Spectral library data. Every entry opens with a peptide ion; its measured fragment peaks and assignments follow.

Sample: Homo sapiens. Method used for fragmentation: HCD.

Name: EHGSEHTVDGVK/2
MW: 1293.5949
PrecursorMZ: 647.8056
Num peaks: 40
110.071 41 H immonium
114.091 7
129.102 55 y(1)-H2O
130.086 42 y(1)-NH3
147.113 73 y(1)
175.119 37
221.103 44
239.113 14 a(2)
249.098 89 b(2)-H2O
250.082 12
267.108 100 b(2)
291.166 11
303.202 63 y(3)
306.119 15 b(3)-H2O
324.129 16 b(3)
400.215 11 y(4)-H2O
411.163 14 b(4)
417.242 19
418.226 21 y(4)
514.752 13 y(10)++
516.213 15 b(10)-H2O++
525.218 11 b(10)++
583.283 41 y(11)++
588.274 16
603.305 11
605.334 11
617.297 10
618.341 17 y(6)
629.790 17
630.287 53
638.797 100 parent-H2O++
726.300 11
755.400 16 y(7)
833.404 11
971.478 20 y(9)
974.393 12 b(9)-H2O
992.403 13 b(9)
1028.498 75 y(10)
1031.427 9
1130.474 10 b(11)-H2O
How sure: confident

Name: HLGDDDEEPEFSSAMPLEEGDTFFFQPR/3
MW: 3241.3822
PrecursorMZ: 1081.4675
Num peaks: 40
227.102 23 internal EP
245.076 8 internal DE
272.171 50 y(2)
284.123 19
340.185 21 internal PLE
374.172 8 internal PEF
400.229 29 y(3)
469.229 12 internal PLEE
512.223 12
547.299 25 y(4)
641.281 9 internal PLEEGD
642.752 26 b(11)++
694.366 32 y(5)
756.297 12 b(14)-H2O++
782.294 20 b(7)
791.878 22 y(13)++
841.434 25 y(6)
911.335 86 b(8)
915.462 11
942.481 26 y(7)
1057.506 11 y(8)
1060.522 11
1114.524 33 y(9)
1137.428 55 b(10)
1163.591 28
1167.510 8
1239.601 9
1243.572 46 y(10)
1284.494 11 b(11)
1285.516 10
1372.620 24 y(11)
1373.599 25
1485.709 8 y(12)
1486.713 11 y(12) isotope
1529.598 25 b(14)
1530.608 26 b(14) isotope
1582.757 100 y(13)
1660.622 49
1662.657 28
1714.828 10
How sure: confident

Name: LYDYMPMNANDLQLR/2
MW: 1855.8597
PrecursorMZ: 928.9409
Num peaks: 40
120.082 22
129.103 5
136.076 36 Y immonium
153.103 6
165.103 5
175.120 7 y(1)
201.106 5
219.114 7
234.145 5
249.161 28 a(2)
251.104 18 internal YD-CO
267.117 11 internal YM-CO
276.136 6
277.156 20 b(2)
279.099 30 internal YD
287.178 13
295.113 11 internal YM
315.172 8
345.178 3
365.118 3
392.184 51 b(3)
397.143 5
410.141 16 internal DYM
416.264 4 y(3)
430.199 23
442.162 14 internal YDY
510.226 3
523.223 7
527.254 10 a(4)
529.349 24 y(4)
555.248 3 b(4)
565.271 8
758.417 10 y(6)
829.456 7 y(7)
943.495 14 y(8)
970.453 3
1074.543 7 y(9)
1154.563 5 y(10)-NH3
1171.594 100 y(10)
1302.636 9 y(11)
How sure: confident